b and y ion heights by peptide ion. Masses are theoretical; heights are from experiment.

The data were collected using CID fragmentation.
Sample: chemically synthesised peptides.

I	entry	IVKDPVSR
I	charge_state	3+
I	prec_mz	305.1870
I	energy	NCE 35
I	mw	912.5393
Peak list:
171.131 , 100 "b(3) 2+"
175.119 , 300 "y(1)"
213.160 , 1100 "b(2)"
228.644 , 1999 "b(4) 2+"
229.640 , 1300 "y(4) 2+"
262.151 , 5200 "y(2)"
277.171 , 500 "b(5) 2+"
287.153 , 400 "y(5) 2+"
326.705 , 1300 "b(6) 2+"
341.255 , 400 "b(3)"
351.201 , 8398 "y(6) 2+"
361.219 , 300 "y(3)"
370.221 , 200 "b(7) 2+"
400.735 , 9999 "y(7) 2+"
456.282 , 500 "b(4)"
458.272 , 1200 "y(4)"
553.334 , 400 "b(5)"
573.299 , 300 "y(5)"
END

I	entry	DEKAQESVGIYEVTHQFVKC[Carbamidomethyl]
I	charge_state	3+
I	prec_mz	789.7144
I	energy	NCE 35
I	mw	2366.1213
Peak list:
307.143 , 1250 "y(2)"
373.172 , 250 "b(3)"
406.212 , 375 "y(3)"
409.703 , 250 "y(6) 2+"
444.209 , 1000 "b(4)"
460.226 , 375 "y(7) 2+"
509.761 , 250 "y(8) 2+"
529.262 , 125 "b(10) 2+"
553.280 , 625 "y(4)"
572.267 , 625 "b(5)"
574.282 , 250 "y(9) 2+"
610.793 , 250 "b(11) 2+"
655.814 , 750 "y(10) 2+"
675.315 , 375 "b(12) 2+"
681.339 , 875 "y(5)"
701.310 , 1000 "b(6)"
712.356 , 625 "y(11) 2+"
724.849 , 500 "b(13) 2+"
740.866 , 1125 "y(12) 2+"
775.373 , 375 "b(14) 2+"
818.398 , 1250 "y(6)"
833.917 , 2500 "y(14) 2+"
843.902 , 375 "b(15) 2+"
887.411 , 625 "b(8)"
898.438 , 2875 "y(15) 2+"
907.931 , 1625 "b(16) 2+"
919.445 , 1750 "y(7)"
944.432 , 875 "b(9)"
962.467 , 3125 "y(16) 2+"
981.466 , 2251 "b(17) 2+"
997.986 , 9999 "y(17) 2+"
1018.514 , 1000 "y(8)"
1031.000 , 8003 "b(18) 2+"
1057.516 , 875 "b(10)"
1062.033 , 1250 "y(18) 2+"
1095.047 , 4377 "b(19) 2+"
1147.556 , 625 "y(9)"
1220.579 , 250 "b(11)"
1310.620 , 875 "y(10)"
1349.622 , 250 "b(12)"
1448.690 , 125 "b(13)"
1480.725 , 375 "y(12)"
1549.738 , 125 "b(14)"
END

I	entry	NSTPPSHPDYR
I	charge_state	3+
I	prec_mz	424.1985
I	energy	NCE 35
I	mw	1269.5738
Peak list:
202.082 , 1400 "b(2)"
275.635 , 300 "y(4) 2+"
303.130 , 500 "b(3)"
338.182 , 700 "y(2)"
436.206 , 400 "y(7) 2+"
484.733 , 9999 "y(8) 2+"
535.257 , 6000 "y(9) 2+"
550.262 , 200 "y(4)"
578.773 , 400 "y(10) 2+"
584.267 , 800 "b(6)"
END

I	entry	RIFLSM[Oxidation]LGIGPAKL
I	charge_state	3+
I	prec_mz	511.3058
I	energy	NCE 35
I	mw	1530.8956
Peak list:
214.647 , 200 "y(4) 2+"
243.158 , 300 "y(5) 2+"
260.197 , 600 "y(2)"
270.192 , 100 "b(2)"
299.700 , 700 "y(6) 2+"
328.211 , 400 "y(7) 2+"
382.710 , 500 "b(6) 2+"
384.753 , 700 "y(8) 2+"
417.261 , 300 "b(3)"
428.287 , 2900 "y(4)"
439.252 , 2400 "b(7) 2+"
458.270 , 600 "y(9) 2+"
467.763 , 9198 "b(8) 2+"
485.308 , 6401 "y(5)"
501.786 , 500 "y(10) 2+"
524.305 , 3701 "b(9) 2+"
530.345 , 400 "b(4)"
552.815 , 3501 "b(10) 2+"
598.392 , 1600 "y(6)"
601.342 , 200 "b(11) 2+"
617.377 , 300 "b(5)"
636.860 , 3000 "b(12) 2+"
655.414 , 2099 "y(7)"
700.908 , 9999 "b(13) 2+"
764.412 , 1200 "b(6)"
768.498 , 500 "y(8)"
877.496 , 400 "b(7)"
934.518 , 1500 "b(8)"
1047.602 , 300 "b(9)"
END

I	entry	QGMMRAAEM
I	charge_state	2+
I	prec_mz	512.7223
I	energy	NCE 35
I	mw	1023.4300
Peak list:
150.058 , 1786 "y(1)"
186.087 , 357 "b(2)"
279.101 , 3571 "y(2)"
317.128 , 1428 "b(3)"
350.138 , 714 "y(3)"
354.662 , 1786 "y(6) 2+"
373.675 , 357 "b(7) 2+"
420.182 , 714 "y(7) 2+"
421.175 , 1608 "y(4)"
438.197 , 9999 "b(8) 2+"
448.168 , 893 "b(4)"
577.276 , 3034 "y(5)"
604.269 , 536 "b(5)"
675.307 , 536 "b(6)"
708.317 , 2322 "y(6)"
746.344 , 3750 "b(7)"
839.357 , 1250 "y(7)"
875.386 , 2500 "b(8)"
896.379 , 536 "y(8)"
END

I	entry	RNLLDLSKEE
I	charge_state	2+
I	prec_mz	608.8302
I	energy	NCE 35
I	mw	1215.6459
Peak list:
277.103 , 300 "y(2)"
384.235 , 400 "b(3)"
405.198 , 1200 "y(3)"
406.735 , 200 "b(7) 2+"
470.782 , 700 "b(8) 2+"
473.758 , 400 "y(8) 2+"
492.230 , 1300 "y(4)"
497.319 , 1500 "b(4)"
530.780 , 300 "y(9) 2+"
535.304 , 9999 "b(9) 2+"
612.346 , 1100 "b(5)"
720.341 , 700 "y(6)"
725.430 , 4299 "b(6)"
812.462 , 5297 "b(7)"
833.425 , 200 "y(7)"
940.557 , 3899 "b(8)"
946.509 , 100 "y(8)"
1060.552 , 200 "y(9)"
1069.600 , 600 "b(9)"
END

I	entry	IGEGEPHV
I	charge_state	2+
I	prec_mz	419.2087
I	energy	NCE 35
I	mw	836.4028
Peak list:
171.113 , 3999 "b(2)"
255.145 , 400 "y(2)"
269.635 , 100 "y(5) 2+"
300.155 , 3401 "b(3)"
334.156 , 1200 "y(6) 2+"
352.198 , 6801 "y(3)"
357.177 , 500 "b(4)"
360.669 , 2099 "b(7) 2+"
362.667 , 300 "y(7) 2+"
481.241 , 600 "y(4)"
486.219 , 2500 "b(5)"
538.262 , 7001 "y(5)"
667.305 , 6899 "y(6)"
720.331 , 300 "b(7)"
724.326 , 9999 "y(7)"
END

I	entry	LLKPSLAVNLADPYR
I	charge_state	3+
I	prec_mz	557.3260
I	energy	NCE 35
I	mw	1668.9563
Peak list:
218.121 , 100 "y(3) 2+"
227.175 , 300 "b(2)"
338.182 , 100 "y(2)"
355.270 , 600 "b(3)"
362.242 , 300 "b(7) 2+"
367.695 , 400 "y(6) 2+"
411.776 , 1200 "b(8) 2+"
424.717 , 1000 "y(7) 2+"
435.235 , 3200 "y(3)"
452.323 , 100 "b(4)"
468.797 , 2199 "b(9) 2+"
474.251 , 500 "y(8) 2+"
525.340 , 4699 "b(10) 2+"
539.355 , 800 "b(5)"
550.262 , 6401 "y(4)"
609.828 , 600 "y(11) 2+"
618.372 , 2600 "b(12) 2+"
621.299 , 9999 "y(5)"
652.439 , 200 "b(6)"
658.354 , 600 "y(12) 2+"
722.401 , 800 "y(13) 2+"
723.476 , 1200 "b(7)"
734.383 , 1200 "y(6)"
778.943 , 100 "y(14) 2+"
822.545 , 1400 "b(8)"
848.426 , 1200 "y(7)"
936.588 , 700 "b(9)"
END

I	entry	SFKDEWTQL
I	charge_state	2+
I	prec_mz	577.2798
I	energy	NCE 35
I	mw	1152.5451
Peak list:
235.108 , 900 "b(2)"
260.160 , 1500 "y(2)"
361.208 , 3200 "y(3)"
363.203 , 1100 "b(3)"
397.179 , 200 "b(6) 2+"
447.703 , 1300 "b(7) 2+"
478.230 , 500 "b(4)"
511.733 , 9999 "b(8) 2+"
533.764 , 200 "y(8) 2+"
547.287 , 2900 "y(4)"
607.272 , 2400 "b(5)"
676.330 , 200 "y(5)"
791.357 , 1400 "y(6)"
793.352 , 6401 "b(6)"
894.399 , 4299 "b(7)"
919.452 , 3000 "y(7)"
1022.458 , 1899 "b(8)"
END